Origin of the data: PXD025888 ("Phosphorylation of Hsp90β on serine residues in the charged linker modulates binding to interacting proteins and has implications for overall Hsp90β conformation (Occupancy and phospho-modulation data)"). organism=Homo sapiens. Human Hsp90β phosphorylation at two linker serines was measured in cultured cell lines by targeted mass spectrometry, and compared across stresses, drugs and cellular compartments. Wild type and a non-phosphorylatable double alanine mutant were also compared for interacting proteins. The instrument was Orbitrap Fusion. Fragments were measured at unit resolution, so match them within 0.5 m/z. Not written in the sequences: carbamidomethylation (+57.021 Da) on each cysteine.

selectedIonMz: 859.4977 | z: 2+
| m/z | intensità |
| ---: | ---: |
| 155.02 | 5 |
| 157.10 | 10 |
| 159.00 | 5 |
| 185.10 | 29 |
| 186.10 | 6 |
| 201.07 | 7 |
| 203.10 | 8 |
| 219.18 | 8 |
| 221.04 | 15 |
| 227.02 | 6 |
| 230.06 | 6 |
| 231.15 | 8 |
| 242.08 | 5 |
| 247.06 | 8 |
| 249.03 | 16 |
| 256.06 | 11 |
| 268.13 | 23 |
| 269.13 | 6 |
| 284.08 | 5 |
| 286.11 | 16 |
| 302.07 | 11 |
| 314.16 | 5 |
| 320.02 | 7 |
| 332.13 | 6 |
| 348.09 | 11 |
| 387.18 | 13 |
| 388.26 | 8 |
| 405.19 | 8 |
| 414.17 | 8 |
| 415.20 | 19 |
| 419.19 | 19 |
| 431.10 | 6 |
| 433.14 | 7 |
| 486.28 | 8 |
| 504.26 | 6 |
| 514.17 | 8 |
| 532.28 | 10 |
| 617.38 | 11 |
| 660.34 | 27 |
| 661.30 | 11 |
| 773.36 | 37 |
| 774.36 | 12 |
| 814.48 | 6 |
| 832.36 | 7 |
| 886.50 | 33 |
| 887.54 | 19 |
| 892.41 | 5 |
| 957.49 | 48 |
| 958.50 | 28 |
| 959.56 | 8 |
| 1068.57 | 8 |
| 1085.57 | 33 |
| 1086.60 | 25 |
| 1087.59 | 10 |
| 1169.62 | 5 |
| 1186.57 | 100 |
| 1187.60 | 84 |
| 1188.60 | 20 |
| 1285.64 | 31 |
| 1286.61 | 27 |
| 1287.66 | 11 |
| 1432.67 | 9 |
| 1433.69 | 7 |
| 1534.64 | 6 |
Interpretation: LATFVTQALIQLYAR(+10.01)
Assignment confidence: 0.99
Other possibilities: none
PTMs: a heavy SILAC label on R15 | Theoretical neutral mass: 1716.9802 Da | Precursor mass error: +0.4 ppm | Intensity explained: 73% | Bonds covered: 10 of 14 | From protein: Exportin-7 (XPO7, Q9UIA9) | Protein's organism: Homo sapiens | Precursor neutral mass: 1716.981 Da
Peaks accounted for:
  157.10 a2
  185.10 y1 or b2
  256.06 y2
  268.13 b3-H2O
  286.11 b3
  405.19 a4
  415.20 b4-H2O
  419.19 y3
  433.14 b4
  504.26 a5
  514.17 b5-H2O or y4-H2O
  532.28 y4 or b5
  660.34 y5
  661.30 y5 13C
  773.36 y6
  774.36 y6 13C
  814.48 b8-H2O
  832.36 b8
  886.50 y7
  887.54 y7 13C
  957.49 y8
  958.50 y8 13C
  1068.57 y9-NH3
  1085.57 y9
  1086.60 y9 13C
  1186.57 y10
  1187.60 y10 13C
  1285.64 y11
  1286.61 y11 13C
  1432.67 y12
  1433.69 y12 13C